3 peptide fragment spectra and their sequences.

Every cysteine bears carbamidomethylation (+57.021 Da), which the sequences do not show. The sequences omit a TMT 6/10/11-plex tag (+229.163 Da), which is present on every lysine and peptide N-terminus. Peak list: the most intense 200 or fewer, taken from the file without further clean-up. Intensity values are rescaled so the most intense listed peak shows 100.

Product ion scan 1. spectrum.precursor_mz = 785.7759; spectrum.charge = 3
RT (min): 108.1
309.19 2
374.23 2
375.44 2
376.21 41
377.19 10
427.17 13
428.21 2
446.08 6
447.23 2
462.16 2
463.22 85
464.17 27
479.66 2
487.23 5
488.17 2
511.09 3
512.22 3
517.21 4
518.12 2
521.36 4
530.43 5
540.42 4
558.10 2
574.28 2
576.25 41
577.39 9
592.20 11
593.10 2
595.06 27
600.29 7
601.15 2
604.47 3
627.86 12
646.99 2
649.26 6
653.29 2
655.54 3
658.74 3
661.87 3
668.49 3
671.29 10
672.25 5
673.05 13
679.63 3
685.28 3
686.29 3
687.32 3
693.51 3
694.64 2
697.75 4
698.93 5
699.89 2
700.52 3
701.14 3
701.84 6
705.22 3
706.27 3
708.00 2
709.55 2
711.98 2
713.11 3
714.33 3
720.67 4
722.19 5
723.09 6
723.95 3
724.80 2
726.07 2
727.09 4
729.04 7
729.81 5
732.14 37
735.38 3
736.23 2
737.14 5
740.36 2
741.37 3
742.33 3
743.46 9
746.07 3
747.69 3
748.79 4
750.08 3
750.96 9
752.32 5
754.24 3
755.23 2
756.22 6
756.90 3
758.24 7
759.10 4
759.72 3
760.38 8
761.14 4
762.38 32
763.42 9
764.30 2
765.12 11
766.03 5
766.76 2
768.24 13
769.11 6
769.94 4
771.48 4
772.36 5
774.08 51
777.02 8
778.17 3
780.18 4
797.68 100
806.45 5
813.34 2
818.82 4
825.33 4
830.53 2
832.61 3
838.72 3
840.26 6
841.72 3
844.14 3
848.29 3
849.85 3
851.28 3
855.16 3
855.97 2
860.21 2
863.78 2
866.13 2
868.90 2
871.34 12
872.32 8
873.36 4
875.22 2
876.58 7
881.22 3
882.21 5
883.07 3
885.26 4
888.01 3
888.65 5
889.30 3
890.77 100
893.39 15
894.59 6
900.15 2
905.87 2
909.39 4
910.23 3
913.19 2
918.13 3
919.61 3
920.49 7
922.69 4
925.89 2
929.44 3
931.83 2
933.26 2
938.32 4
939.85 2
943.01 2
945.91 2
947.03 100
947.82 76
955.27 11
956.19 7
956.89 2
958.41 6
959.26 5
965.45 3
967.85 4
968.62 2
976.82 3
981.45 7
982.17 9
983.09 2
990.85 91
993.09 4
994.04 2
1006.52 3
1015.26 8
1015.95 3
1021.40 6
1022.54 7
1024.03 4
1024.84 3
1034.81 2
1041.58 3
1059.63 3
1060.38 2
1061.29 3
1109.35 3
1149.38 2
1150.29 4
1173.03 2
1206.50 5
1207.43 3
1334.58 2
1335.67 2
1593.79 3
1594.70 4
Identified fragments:
890.77  b14++
947.03  b15++
797.68  b13++
990.85  b16++
463.22  y2+
376.21  y1+
576.25  y3+
732.14  b12++
762.38  y4+
464.17  y2+ iso1
893.39  y5+
871.34  b7+
671.29  b5+
377.19  y1+ iso1
577.39  y3+ iso1
763.42  y4+ iso1
872.32  b7+ iso1
600.29  b4+
1021.40  y6+
958.41  b8+
672.25  b5+ iso1
1206.50  b10+
487.23  b3+
1593.79  b13+
1207.43  b10+ iso1
1334.58  b11+
601.15  b4+ iso1
1335.67  b11+ iso1
488.17  b3+ iso1
Suggested sequence: GSILASLSTFQQMWISK [very strong, 99%]
PTMs: only the fixed ones
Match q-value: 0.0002
Order not shown by the fragments: G1-I3, S6-L7, T9-F10

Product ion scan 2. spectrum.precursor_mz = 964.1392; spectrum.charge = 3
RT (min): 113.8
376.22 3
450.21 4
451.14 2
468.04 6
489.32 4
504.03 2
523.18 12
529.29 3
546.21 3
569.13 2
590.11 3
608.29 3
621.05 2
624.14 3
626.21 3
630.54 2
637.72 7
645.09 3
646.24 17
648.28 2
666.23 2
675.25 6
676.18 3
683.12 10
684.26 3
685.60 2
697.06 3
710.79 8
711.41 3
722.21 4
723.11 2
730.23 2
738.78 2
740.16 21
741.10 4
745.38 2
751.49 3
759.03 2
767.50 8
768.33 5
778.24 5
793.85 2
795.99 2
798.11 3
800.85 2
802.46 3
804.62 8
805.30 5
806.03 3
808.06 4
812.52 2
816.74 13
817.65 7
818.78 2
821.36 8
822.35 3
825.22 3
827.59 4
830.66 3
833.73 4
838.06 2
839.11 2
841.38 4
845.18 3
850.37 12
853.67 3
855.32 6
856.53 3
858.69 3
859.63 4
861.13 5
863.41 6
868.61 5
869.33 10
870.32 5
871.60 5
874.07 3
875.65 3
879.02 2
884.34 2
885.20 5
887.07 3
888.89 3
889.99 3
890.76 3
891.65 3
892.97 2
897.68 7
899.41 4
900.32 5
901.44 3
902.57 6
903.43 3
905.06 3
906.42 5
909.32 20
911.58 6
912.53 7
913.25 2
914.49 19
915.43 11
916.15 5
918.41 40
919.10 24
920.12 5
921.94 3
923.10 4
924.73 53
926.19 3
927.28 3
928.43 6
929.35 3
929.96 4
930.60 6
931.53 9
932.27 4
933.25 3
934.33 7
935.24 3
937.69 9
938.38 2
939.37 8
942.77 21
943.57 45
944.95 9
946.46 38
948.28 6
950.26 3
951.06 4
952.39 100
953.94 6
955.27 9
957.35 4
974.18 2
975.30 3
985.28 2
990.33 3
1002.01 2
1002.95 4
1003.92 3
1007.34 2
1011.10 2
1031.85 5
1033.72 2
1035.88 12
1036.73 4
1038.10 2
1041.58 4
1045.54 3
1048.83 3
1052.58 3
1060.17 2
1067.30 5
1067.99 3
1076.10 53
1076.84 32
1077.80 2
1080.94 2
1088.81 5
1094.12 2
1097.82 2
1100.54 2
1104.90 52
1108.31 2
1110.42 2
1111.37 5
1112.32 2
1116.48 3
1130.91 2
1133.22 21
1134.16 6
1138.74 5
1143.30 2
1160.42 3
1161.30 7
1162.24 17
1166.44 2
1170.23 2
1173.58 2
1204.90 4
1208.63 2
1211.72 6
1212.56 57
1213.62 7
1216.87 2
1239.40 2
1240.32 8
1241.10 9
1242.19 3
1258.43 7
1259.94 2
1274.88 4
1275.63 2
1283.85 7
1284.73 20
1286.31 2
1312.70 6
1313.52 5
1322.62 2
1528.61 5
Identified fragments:
1212.56  b21++
1076.10  b17++
1104.90  b18++
918.41  b6+
1133.22  b19++
740.16  y9+
816.74  b13++
683.12  y8+
869.33  y10-H2O+
1241.10  b22++
767.50  b12++
1258.43  y13+
468.04  y5+
870.32  y10-H2O+ iso1
1111.37  y12+
741.10  y9+ iso1
529.29  b3+
684.26  y8+ iso1
975.30  b7+
626.21  y7+
1112.32  y12+ iso1
569.13  y6+
Suggested sequence: LADQCTGLQGFLVFHSFGGGTGSGFT [very strong, 99%]
PTMs: only the fixed ones
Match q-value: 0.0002
Order not shown by the fragments: L1-D3, Q4-T6, L8-L12, H15-F17, S23-T26

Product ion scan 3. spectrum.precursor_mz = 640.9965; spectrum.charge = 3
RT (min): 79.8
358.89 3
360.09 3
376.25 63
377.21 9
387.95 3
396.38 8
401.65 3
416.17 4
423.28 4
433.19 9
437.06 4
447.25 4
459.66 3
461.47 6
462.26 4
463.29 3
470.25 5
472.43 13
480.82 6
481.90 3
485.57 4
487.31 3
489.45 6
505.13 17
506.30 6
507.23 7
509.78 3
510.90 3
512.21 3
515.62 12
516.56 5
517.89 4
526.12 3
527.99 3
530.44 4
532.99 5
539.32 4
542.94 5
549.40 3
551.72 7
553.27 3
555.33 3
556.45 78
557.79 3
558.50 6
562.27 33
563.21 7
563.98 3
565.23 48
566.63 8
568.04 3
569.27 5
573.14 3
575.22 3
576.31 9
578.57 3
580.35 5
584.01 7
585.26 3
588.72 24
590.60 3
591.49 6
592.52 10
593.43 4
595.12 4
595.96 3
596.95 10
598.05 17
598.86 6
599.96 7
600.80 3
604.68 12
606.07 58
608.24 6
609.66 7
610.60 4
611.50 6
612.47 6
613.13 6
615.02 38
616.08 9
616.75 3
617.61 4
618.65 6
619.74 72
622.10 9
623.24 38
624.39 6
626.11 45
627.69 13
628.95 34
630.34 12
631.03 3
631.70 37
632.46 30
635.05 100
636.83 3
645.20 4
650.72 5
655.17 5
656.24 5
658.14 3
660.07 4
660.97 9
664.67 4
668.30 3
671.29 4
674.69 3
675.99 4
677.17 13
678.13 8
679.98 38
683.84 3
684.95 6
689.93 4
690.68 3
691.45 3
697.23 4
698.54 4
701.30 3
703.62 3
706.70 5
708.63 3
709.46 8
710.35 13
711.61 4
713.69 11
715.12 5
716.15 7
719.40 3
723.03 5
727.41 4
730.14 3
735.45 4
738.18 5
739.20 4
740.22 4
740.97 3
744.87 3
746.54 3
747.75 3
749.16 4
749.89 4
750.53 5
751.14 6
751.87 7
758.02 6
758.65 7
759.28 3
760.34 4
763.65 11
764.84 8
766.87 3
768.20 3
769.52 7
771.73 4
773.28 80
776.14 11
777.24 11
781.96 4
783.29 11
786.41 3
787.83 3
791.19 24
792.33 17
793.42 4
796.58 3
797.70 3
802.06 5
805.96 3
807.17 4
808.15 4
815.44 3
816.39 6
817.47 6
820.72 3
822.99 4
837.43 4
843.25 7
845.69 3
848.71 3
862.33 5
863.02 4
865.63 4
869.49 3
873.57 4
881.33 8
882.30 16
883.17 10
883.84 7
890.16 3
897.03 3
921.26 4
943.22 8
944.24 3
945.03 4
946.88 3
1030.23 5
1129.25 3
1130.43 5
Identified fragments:
773.28  b11++
556.45  b8-H2O++
376.25  y1+
565.23  b3+ or b8++
679.98  b10++
562.27  y2+
472.43  b6++
677.17  y3+
515.62  b7++
783.29  b5+
622.10  b9++
396.38  y4++
563.21  y2+ iso1
Suggested sequence: FSTAFCSVNDWK via the M+1 peak [very strong, 99%]
PTMs: only the fixed ones
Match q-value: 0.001
Order not shown by the fragments: F1-F5

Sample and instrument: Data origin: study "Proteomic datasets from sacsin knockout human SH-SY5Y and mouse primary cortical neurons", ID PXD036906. organism=Mus musculus. The protease used was trypsin. Spectra were acquired by CID fragmentation. Fragment tolerance: 0.5 m/z.